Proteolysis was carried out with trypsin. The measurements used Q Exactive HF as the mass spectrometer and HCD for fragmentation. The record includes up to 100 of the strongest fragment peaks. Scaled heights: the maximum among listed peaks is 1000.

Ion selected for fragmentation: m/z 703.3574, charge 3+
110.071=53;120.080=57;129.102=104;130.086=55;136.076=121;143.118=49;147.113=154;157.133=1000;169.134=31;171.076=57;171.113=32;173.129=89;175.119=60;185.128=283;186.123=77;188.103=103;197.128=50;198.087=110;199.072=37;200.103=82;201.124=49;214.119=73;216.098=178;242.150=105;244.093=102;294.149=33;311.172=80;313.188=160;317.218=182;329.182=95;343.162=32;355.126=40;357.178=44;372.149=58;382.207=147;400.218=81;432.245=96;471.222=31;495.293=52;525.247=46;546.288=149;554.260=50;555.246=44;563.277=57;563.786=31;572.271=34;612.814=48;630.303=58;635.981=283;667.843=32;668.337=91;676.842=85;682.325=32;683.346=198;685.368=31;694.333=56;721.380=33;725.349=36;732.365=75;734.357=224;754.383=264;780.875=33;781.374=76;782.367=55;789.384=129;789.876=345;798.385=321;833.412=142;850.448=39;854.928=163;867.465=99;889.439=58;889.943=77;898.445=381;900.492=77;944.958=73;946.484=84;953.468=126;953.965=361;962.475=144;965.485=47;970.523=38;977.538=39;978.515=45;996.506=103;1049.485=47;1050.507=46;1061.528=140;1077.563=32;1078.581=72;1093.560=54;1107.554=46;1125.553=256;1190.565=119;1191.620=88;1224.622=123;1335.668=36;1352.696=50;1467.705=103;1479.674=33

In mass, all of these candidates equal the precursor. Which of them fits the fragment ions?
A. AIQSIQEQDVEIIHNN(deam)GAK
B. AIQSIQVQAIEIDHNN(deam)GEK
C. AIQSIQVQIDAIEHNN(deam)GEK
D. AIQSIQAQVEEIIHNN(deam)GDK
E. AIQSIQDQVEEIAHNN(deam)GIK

AIQSIQDQVEEIAHNN(deam)GIK (E).

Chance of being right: 98%
Identified fragments:
| m/z | ion |
|---|---|
| 147.113 | y1 |
| 317.218 | y3 |
| 432.245 | y4 |
| 546.288 | y5 |
| 683.346 | y6 |
| 754.383 | y7 |
| 867.465 | y8 |
| 996.506 | y9 |
| 1125.553 | y10 |
| 563.277 | y10 2+ |
| 1224.622 | y11 |
| 612.814 | y11 2+ |
| 676.842 | y12 2+ |
| 1467.705 | y13 |
| 734.357 | y13 2+ |
| 798.385 | y14 2+ |
| 854.928 | y15 2+ |
| 898.445 | y16 2+ |
| 962.475 | y17 2+ |
| 185.128 | b2 |
| 313.188 | b3 |
| 400.218 | b4 |
| 129.102 | y1-H2O |
| 130.086 | y1-NH3 |
| 850.448 | y8-NH3 |
| 667.843 | y12-H2O 2+ |
| 725.349 | y13-H2O 2+ |
| 789.384 | y14-H2O 2+ |
| 789.876 | y14-NH3 2+ |
| 889.439 | y16-H2O 2+ |
| 953.468 | y17-H2O 2+ |
| 953.965 | y17-NH3 2+ |
| 382.207 | b4-H2O |
| 495.293 | b5-H2O |
| 157.133 | a2 |
| 143.118 | int. GI-CO |
| 171.113 | int. GI |
| 173.129 | int. SI-CO |
| 188.103 | int. QS-CO |
| 198.087 | int. QS-H2O |
| 201.124 | int. SI |
| 216.098 | int. QS |
| 242.150 | int. IQ |
| 244.093 | int. QD |
| 311.172 | int. IQS-H2O |
| 329.182 | int. IQS |
| 343.162 | int. DQV |
| 357.178 | int. IQD |
| 372.149 | int. QDQ |
| 471.222 | int. QDQV |
| 110.071 | immonium H |
| 889.943 | y16-H2O 2+ isotope |